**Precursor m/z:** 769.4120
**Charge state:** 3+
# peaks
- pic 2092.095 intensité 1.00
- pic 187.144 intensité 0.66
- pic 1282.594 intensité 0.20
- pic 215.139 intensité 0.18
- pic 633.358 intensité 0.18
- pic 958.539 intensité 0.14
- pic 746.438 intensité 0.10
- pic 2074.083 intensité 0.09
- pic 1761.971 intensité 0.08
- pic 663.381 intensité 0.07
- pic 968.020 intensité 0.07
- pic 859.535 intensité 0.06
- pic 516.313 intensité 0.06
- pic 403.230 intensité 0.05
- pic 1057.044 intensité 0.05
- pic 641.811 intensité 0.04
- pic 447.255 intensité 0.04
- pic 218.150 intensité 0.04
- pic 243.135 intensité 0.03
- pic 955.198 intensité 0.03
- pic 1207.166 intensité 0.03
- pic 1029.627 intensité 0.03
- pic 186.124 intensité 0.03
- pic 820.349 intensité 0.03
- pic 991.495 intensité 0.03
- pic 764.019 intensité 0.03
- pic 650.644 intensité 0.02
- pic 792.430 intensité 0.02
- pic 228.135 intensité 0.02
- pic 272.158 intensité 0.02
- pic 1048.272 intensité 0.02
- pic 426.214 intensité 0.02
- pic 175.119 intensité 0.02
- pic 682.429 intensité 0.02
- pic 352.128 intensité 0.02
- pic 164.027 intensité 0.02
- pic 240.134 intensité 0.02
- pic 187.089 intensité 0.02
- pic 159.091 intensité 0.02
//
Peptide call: TLGTGDFENVKDGLLISVKD(+57.02)K
Confidence in the match: 20%
Lower-ranked matches: TLGTGDFENVKDGLLISVK(+57.02)DK (prob. 10%); anything else (prob. 70%)
Same sequence; the site is what is uncertain.
Marked peaks (top candidate): 187.144 -> a2 | 215.139 -> b2 | 272.158 -> b3 | 447.255 -> y3 | 633.358 -> y5 | 746.438 -> y6 | 859.535 -> y7 | 1029.627 -> y9 | 1761.971 -> y15 | 2074.083 -> y19-H2O | 2092.095 -> y19

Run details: Sample species: Flavobacterium johnsoniae. Conditions of this sample: strain: CJ1827 (streptomycin-resistant derivative of ATCC 17061); material: cell lysate; medium: Casitone Yeast Extract (CYE); extract: anti-GFP co-immunoprecipitation after DSSO cross-linking. The protein sample was treated with trypsin for digestion. Data acquired on Q Exactive Plus. The software merged each recognised isotope cluster into one peak at charge 1.